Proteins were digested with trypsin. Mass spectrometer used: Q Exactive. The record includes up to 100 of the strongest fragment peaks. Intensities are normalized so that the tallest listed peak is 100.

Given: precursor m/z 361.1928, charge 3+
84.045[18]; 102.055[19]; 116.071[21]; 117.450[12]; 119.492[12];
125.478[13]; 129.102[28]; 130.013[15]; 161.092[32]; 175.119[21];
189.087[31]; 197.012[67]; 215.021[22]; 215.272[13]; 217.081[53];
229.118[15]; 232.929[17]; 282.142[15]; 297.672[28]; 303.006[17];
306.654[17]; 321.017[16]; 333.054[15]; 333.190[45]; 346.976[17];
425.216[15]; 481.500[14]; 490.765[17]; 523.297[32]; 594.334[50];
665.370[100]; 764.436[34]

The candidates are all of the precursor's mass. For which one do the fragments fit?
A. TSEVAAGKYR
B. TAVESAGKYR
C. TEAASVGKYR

A: TSEVAAGKYR. The counts of b and y ions that match are 9 for A, 5 for B and 3 for C.

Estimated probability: 99%
Fragment matches:
665.370: y6
217.081: internal-SE
594.334: y5
333.190: y6^2
764.436: y7
161.092: a2
523.297: y4
189.087: b2
297.672: y5^2
175.119: y1
102.055: imm. E
84.045: imm. E-H2O
490.765: y9^2
229.118: internal-EV